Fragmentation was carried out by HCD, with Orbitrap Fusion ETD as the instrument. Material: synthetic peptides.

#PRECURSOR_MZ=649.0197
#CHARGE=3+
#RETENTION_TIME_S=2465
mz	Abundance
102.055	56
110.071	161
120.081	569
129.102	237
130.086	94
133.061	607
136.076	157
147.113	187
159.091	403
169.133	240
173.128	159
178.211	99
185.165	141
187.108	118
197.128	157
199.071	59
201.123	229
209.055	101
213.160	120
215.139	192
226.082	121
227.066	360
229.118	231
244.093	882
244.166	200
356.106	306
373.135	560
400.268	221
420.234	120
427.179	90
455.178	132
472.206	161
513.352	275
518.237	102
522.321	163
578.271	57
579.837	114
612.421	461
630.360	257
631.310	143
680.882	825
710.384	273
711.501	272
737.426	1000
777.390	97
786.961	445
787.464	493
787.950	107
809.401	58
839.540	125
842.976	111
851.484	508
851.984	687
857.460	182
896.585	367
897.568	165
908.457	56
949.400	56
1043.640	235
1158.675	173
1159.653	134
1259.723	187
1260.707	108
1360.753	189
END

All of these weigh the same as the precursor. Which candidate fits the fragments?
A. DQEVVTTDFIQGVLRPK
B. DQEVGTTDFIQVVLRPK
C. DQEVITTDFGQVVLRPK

Selected: C, DQEVITTDFGQVVLRPK.

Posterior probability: 99%
Fragment ions: 147.113 y1 | 244.166 y2 | 400.268 y3 | 513.352 y4 | 612.421 y5 | 839.540 y7 | 1043.640 y9 | 522.321 y9++ | 1158.675 y10 | 579.837 y10++ | 1259.723 y11 | 630.360 y11++ | 1360.753 y12 | 680.882 y12++ | 737.426 y13++ | 786.961 y14++ | 851.484 y15++ | 244.093 b2 | 373.135 b3 | 472.206 b4 | 129.102 y1-H2O | 130.086 y1-NH3 | 842.976 y15-NH3++ | 226.082 b2-H2O | 227.066 b2-NH3 | 356.106 b3-NH3 | 455.178 b4-NH3 | 185.165 internal-VI-CO | 197.128 internal-IT-H2O | 201.123 internal-EV-CO | 213.160 internal-VI | 215.139 internal-IT | 229.118 internal-EV | 102.055 imm E | 120.081 imm F | 787.464 y14++ isotope | 851.984 y15++ isotope | 1260.707 y11 isotope